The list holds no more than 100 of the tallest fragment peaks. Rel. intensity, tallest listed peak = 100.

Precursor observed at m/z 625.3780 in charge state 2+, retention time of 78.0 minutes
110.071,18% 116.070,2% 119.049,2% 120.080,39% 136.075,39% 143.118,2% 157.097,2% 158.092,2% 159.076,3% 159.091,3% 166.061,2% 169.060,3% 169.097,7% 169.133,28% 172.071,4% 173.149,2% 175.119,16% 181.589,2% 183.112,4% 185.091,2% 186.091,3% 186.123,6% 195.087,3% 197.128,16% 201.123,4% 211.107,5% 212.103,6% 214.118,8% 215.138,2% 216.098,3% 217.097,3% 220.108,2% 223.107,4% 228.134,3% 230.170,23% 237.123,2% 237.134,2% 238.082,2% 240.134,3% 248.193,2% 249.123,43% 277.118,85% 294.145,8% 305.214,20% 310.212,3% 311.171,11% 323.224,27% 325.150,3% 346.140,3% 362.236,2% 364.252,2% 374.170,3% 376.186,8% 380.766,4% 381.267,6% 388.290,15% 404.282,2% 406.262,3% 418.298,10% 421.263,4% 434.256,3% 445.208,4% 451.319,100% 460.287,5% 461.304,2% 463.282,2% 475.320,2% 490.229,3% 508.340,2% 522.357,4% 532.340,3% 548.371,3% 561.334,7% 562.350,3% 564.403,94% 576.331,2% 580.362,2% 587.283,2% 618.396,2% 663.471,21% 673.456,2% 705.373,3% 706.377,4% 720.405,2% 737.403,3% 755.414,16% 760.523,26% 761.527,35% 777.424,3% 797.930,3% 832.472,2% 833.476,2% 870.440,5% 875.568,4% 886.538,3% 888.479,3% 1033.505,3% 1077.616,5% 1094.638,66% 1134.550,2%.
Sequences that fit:
- FEVNPVLK[+304.2071]	firm, 99%
Modifications: a TMTpro tag on K8; Molecular formula: C53[13C]7H97N11[15N]2O15; Theoretical neutral mass: 1248.7403 Da; Precursor mass error: +0.9 ppm; Bond coverage: 6 of 7; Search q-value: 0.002; Species: Mus musculus; Neutral mass: 1248.741 Da; Stretches of unproven order: F1-E2
Fragment ions:
- 120.08: imm(F)
- 169.13: PV-CO internal
- 186.12: VN-CO internal
- 197.13: PV internal
- 212.10: NP internal
- 214.12: VN internal
- 249.12: a2
- 277.12: b2
- 305.21: whole tag
- 310.21: PVL internal
- 311.17: VNP internal
- 376.19: b3
- 380.77: y4++
- 451.32: y1
- 490.23: b4
- 564.40: y2
- 587.28: b5
- 663.47: y3
- 760.52: y4

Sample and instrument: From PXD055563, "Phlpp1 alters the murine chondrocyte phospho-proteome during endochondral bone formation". In terms of species, the sample is from Mus musculus. Enzymatic digestion was performed using trypsin. The measurements were made on Orbitrap Fusion Lumos.